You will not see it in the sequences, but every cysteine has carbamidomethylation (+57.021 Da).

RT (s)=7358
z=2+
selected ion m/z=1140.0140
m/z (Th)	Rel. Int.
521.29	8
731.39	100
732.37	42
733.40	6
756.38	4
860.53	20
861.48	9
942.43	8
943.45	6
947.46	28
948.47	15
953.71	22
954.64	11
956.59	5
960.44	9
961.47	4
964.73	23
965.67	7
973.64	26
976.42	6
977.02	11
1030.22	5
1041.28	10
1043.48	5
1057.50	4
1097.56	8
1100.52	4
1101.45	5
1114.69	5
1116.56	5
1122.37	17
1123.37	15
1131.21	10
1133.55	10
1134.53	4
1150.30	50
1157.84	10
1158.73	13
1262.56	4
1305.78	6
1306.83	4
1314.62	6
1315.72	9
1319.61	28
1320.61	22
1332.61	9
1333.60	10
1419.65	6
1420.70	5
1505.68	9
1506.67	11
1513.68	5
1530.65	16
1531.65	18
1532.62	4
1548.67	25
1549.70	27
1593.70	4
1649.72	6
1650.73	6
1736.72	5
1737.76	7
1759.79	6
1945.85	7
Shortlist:
1) VVESQSGSWGEWSEPLWCR (very strong)
Modifications: only the fixed ones
Molecular formula: C101H143N27O32S
Precursor mass error: +0.9 ppm
Share of listed intensity explained: 62%
Backbone bonds with an ion: 12 of 18
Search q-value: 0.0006
Source protein: Vitelline membrane outer layer protein 1 homolog (VMO1, Q7Z5L0)
Species: Homo sapiens
Termini: one end was not made by the enzyme
Matched peaks: 521.29 [y3 +WCR], 731.39 [y5 +PL], 860.53 [y6 +E], 947.46 [y7 +S], 1133.55 [y8 +W], 1262.56 [y9 +E], 1319.61 [y10 +G], 1505.68 [y11 +W], 1649.72 [y13 +GS], 1736.72 [y14 +S], 976.42 [y16 2+ +SQ], 1041.28 [y17 2+ +E], 960.44 [b9], 1332.61 [b12 +GEW], 1419.65 [b13 +S], 1548.67 [b14 +E], 1116.56 [y8-NH3], 756.38 [b8-H2O], 942.43 [b9-H2O], 1314.62 [b12-H2O], 1530.65 [b14-H2O], 1531.65 [b14-NH3], 1131.21 [precursor-H2O 2+], 732.37 [y5 isotope], 861.48 [y6 isotope], 948.47 [y7 isotope], 961.47 [b9 isotope], 1134.53 [y8 isotope], 1320.61 [y10 isotope], 1420.70 [b13 isotope], 1506.67 [y11 isotope], 1532.62 [b14-NH3 isotope], 1549.70 [b14 isotope], 1650.73 [y13 isotope], 1737.76 [y14 isotope]

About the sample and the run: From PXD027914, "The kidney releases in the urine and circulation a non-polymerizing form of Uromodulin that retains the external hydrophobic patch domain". Taxonomy: Homo sapiens. The sample: method: Orbitrap Fusion Lumos, trypsin digest, CID. The proteins underwent trypsin digestion. Fragmentation = CID. Fragment tolerance: 0.5 m/z.